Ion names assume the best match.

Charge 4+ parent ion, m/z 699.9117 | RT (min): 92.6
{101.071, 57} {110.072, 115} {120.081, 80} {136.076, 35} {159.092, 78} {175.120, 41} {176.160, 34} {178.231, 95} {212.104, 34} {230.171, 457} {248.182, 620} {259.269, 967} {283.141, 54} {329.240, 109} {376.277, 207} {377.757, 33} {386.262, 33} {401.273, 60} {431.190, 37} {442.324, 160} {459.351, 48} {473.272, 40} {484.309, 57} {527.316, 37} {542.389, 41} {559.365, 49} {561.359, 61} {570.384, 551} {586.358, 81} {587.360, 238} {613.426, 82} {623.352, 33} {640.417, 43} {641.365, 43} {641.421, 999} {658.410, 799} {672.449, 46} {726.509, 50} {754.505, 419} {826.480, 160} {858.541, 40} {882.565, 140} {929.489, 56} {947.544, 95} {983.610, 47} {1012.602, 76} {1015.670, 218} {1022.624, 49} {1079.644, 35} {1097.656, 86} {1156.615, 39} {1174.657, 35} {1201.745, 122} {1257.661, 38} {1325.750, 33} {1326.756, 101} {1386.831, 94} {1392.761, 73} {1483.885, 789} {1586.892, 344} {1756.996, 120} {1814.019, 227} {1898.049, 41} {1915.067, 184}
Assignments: 376.277 y1, 561.359 y3, 658.410 y4, 1015.670 y5, 1201.745 y6, 1386.831 y8, 1483.885 y9, 1586.892 y10, 1756.996 y12, 1814.019 y13, 1915.067 y14, 329.240 b1, 442.324 b2, 570.384 b3, 641.421 b4, 754.505 b5, 882.565 b6, 983.610 b7, 1097.656 b9, 1898.049 y14-NH3, 1022.624 b8-H2O, 1079.644 b9-H2O, 542.389 a3, 613.426 a4, 726.509 a5, 283.141 int PAN, 826.480 int PANWK(+229.16), 101.071 immonium Q, 159.092 immonium W, 230.171 tag ion
Interpretation: (+229.16)-VLQALQTGGLCPANWK(+229.16)PGQK(+229.16) - 99%
PTMs: a TMT 6/10/11-plex tag on the N-terminus, a TMT 6/10/11-plex tag on K16 and a TMT 6/10/11-plex tag on K20
Theoretical neutral mass: 2795.6089 Da
Share of listed intensity explained: 66%
Protein: Putative peroxiredoxin YkuU (ykuU, O34564)
Location: 159-178
Taxon: Bacillus subtilis

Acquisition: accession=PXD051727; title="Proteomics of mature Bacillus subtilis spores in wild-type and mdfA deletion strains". Species sampled: Bacillus subtilis PY79. The sample: strain: PY79; material: mature spores; extract: high pH reversed-phase peptide fraction; fraction: 8. The proteins underwent trypsin digestion. Measurements were performed with Orbitrap Fusion as the instrument.